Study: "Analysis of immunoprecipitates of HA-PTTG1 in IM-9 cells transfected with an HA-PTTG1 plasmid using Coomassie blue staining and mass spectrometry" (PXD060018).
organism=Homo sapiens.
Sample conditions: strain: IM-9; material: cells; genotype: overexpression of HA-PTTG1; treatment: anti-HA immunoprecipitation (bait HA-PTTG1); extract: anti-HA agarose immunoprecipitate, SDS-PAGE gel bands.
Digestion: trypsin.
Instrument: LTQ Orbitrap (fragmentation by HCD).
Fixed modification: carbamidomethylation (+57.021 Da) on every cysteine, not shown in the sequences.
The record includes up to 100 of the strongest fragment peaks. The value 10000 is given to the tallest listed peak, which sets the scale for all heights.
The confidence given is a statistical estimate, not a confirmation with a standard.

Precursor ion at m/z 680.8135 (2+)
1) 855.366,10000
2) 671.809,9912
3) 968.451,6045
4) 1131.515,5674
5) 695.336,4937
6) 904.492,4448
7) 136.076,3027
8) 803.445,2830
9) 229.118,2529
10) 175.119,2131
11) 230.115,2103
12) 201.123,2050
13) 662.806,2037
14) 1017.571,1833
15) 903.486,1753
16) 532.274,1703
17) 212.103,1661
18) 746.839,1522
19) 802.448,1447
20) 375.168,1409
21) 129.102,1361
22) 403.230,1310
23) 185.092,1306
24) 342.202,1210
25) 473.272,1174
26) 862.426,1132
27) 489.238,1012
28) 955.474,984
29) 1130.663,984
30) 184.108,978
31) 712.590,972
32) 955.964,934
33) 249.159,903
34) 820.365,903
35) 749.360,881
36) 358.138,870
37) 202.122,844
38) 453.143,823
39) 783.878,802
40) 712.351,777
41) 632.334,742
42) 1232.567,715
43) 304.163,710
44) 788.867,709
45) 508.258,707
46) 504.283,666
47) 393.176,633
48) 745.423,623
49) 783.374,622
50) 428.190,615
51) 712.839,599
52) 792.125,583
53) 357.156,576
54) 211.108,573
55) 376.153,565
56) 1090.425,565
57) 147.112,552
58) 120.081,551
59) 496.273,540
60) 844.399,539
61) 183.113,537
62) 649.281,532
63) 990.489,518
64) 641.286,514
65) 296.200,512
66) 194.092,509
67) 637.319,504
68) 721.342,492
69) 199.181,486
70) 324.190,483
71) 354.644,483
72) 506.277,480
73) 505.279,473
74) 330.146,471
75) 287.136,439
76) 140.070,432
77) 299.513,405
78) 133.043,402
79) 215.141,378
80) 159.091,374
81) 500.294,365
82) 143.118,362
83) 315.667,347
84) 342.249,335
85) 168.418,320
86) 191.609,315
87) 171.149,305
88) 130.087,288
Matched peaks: {"y1": 175.119, "y2": 304.163, "y3": 403.230, "y4": 532.274, "y5": 695.336, "y6": 855.366, "y6++": 428.190, "y7": 968.451, "y8": 1131.515, "y9": 1232.567, "b2": 230.115, "b3": 393.176, "y2-NH3": 287.136, "b2-H2O": 212.103, "b3-H2O": 375.168, "b3-NH3": 376.153, "b4-NH3": 489.238, "a2": 202.122, "p-H2O++": 671.809, "EV-CO internal": 201.123, "EV-H2O internal": 211.108, "EV internal": 229.118, "CYE internal": 453.143, "imm(C(cam))": 133.043, "imm(Y)": 136.076}
Top hit: QTYLCYEVER
Posterior probability: 0.99
Modifications: only the fixed ones
Molecular formula: C59H89N15O20S
Bond coverage: 9 of 9
Source protein: DNA dC->dU-editing enzyme APOBEC-3B (APOBEC3B, Q9UH17)
Position in protein: 213-222
Taxon: Homo sapiens
Observed mass: 1359.612 Da
Order not shown by the fragments: none